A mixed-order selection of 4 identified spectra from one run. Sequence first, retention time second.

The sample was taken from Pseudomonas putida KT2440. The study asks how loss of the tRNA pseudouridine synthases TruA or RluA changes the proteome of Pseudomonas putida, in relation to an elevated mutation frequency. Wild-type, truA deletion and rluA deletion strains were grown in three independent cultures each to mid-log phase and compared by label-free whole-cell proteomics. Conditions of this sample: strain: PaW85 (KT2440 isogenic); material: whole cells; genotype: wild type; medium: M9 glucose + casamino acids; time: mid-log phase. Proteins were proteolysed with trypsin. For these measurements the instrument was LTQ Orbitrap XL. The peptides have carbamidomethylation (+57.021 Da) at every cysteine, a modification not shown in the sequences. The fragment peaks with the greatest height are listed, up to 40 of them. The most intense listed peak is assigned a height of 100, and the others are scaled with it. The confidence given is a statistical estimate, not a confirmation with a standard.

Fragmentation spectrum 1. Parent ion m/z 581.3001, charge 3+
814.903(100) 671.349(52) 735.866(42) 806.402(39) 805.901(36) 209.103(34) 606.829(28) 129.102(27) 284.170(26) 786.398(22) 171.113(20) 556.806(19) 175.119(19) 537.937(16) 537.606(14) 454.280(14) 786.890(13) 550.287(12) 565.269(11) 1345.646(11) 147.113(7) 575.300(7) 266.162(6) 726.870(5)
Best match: LGTEEICTRLDGLHK
Confidence: 99%
Peak annotations:
814.903 → y14 2+
671.349 → y11 2+
735.866 → y12 2+
806.402 → y14-NH3 2+
805.901 → y14-H2O 2+
606.829 → y10 2+
129.102 → y1-H2O
284.170 → y2
786.398 → y13 2+
171.113 → b2
454.280 → y4
550.287 → y9 2+
1345.646 → b12
147.113 → y1
575.300 → precursor-H2O 3+
266.162 → y2-H2O
726.870 → y12-H2O 2+
Retention time: 114.3 min

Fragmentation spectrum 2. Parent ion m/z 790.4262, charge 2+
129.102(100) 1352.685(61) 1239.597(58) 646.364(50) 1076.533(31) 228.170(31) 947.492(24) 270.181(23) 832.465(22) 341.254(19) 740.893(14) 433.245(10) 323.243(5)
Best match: VKLYEDSVPLFNR
Confidence: 99%
Peak annotations:
1352.685 → y11
1239.597 → y10
646.364 → y5
1076.533 → y9
228.170 → b2
947.492 → y8
832.465 → y7
341.254 → b3
740.893 → y12 2+
323.243 → b3-H2O
Retention time: 148.6 min

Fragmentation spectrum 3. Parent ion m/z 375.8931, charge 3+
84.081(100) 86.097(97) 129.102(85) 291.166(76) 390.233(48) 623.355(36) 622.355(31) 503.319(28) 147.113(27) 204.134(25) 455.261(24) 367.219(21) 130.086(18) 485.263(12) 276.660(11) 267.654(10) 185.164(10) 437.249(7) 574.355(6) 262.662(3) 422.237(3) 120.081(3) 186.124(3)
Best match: AGKPTPALVSGK
Confidence: 99%
Peak annotations:
84.081 → imm(K-NH3)
86.097 → imm(L/I)
129.102 → y1-H2O
291.166 → y3
390.233 → y4
623.355 → b7
503.319 → y5
147.113 → y1
204.134 → y2
455.261 → b5
130.086 → y1-NH3
276.660 → b6 2+
267.654 → b6-H2O 2+
437.249 → b5-H2O
574.355 → y6
120.081 → b3-H2O 2+
186.124 → y2-H2O
Retention time: 43.4 min

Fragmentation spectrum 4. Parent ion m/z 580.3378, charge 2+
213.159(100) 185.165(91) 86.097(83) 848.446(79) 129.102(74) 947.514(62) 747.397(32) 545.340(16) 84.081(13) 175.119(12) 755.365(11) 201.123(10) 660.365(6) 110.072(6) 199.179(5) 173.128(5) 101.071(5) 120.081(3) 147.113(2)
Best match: VLVTSDASVIR
Confidence: 99%
Peak annotations:
213.159 → b2
185.165 → a2
86.097 → imm(L/I)
848.446 → y8
947.514 → y9
747.397 → y7
545.340 → y5
175.119 → y1
201.123 → int VT
660.365 → y6
173.128 → int VT-CO
Retention time: 99.3 min